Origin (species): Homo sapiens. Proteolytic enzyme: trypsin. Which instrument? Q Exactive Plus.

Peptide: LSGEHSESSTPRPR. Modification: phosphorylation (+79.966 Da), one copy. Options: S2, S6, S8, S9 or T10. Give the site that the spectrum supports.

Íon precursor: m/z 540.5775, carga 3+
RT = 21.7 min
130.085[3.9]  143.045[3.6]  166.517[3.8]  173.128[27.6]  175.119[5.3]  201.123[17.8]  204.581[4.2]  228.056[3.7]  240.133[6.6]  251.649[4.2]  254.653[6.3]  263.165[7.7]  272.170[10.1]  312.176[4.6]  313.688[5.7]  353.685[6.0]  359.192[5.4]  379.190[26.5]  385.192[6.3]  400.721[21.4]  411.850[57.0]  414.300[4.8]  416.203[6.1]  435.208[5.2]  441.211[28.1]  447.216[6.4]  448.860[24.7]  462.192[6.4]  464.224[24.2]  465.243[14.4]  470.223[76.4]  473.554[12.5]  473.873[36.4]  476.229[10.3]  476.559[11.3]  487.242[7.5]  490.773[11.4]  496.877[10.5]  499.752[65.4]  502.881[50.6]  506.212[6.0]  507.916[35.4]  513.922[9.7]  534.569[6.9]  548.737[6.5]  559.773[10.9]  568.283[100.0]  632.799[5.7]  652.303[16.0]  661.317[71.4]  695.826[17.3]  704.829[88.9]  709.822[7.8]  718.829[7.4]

Placement on S6 fits y7^2+ at 400.721 and y8^2+ at 465.243; placement on S8 does not. Looking at y7^2+ at 400.721 and y8^2+ at 465.243, the match is with S6, not with S9. S6, not S2, is consistent with b2 at 201.123 and y9^2+ at 548.737. The location is S6: LSGEHS[Phospho]ESSTPRPR.

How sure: confident, 98%
Marked peaks:
568.283	y10-H3PO4^2+
704.829	y13-H3PO4^2+
661.317	y12-H3PO4^2+
499.752	y9-H3PO4^2+
502.881	y13^3+
473.873	y12^3+
507.916	precursor-H3PO4^3+
173.128	a2
400.721	y7^2+
201.123	b2
465.243	y8^2+
272.170	y2
263.165	y4^2+
534.569	precursor-H2O^3+
240.133	b3-H2O
548.737	y9^2+
254.653	y4-NH3^2+
632.799	y11-H3PO4^2+
313.688	y5^2+
175.119	y1